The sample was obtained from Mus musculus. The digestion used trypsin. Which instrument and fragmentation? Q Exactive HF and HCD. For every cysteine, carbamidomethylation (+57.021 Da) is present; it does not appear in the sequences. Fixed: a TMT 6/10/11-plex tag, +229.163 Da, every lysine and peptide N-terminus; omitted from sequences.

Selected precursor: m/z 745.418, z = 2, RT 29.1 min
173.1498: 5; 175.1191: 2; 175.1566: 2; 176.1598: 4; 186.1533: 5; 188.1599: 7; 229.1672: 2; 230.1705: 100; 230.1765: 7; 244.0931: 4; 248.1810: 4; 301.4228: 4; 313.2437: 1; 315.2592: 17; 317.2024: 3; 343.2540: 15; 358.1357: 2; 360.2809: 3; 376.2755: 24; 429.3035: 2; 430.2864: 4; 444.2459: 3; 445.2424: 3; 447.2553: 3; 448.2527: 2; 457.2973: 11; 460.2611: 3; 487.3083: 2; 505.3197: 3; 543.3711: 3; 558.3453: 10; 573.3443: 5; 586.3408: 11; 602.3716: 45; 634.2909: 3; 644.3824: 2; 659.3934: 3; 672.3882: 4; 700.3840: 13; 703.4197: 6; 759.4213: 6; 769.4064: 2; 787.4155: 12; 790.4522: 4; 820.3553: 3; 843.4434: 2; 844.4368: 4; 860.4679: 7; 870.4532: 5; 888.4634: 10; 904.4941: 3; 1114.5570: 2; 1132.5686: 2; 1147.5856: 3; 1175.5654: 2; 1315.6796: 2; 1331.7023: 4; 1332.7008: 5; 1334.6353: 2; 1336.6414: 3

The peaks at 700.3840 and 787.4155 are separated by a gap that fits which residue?
gap=87.0315; residue=serine (S); residue mass=87.0320

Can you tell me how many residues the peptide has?
9 residues in total.

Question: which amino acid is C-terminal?
K, lysine.

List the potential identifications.
- LNENSTPEK [99%]

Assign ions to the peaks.
230.1705 -> intact tag | 602.3716 -> y3 | 376.2755 -> y1 | 315.2592 -> a1 | 343.2540 -> b1 | 700.3840 -> b4 | 787.4155 -> b5 | 586.3408 -> b3 | 457.2973 -> b2 | 888.4634 -> b6 | 558.3453 -> a3 | 860.4679 -> a6 | 703.4197 -> y4 | 759.4213 -> a5 | 870.4532 -> b6-H2O | 672.3882 -> a4 | 244.0931 -> internal-NE | 790.4522 -> y5 | 904.4941 -> y6 | 1147.5856 -> y8 | 505.3197 -> y2 | 487.3083 -> y2-H2O | 769.4064 -> b5-H2O | 429.3035 -> a2 | 1114.5570 -> b8 | 358.1357 -> internal-NEN
Likely interfering peptide: SLLEGEGSSGGGGR/2 at m/z 746.38, with 175.1191 -> y1 | 430.2864 -> b2 | 543.3711 -> b3 | 634.2909 -> y8 | 820.3553 -> y10 | 1175.5654 -> y13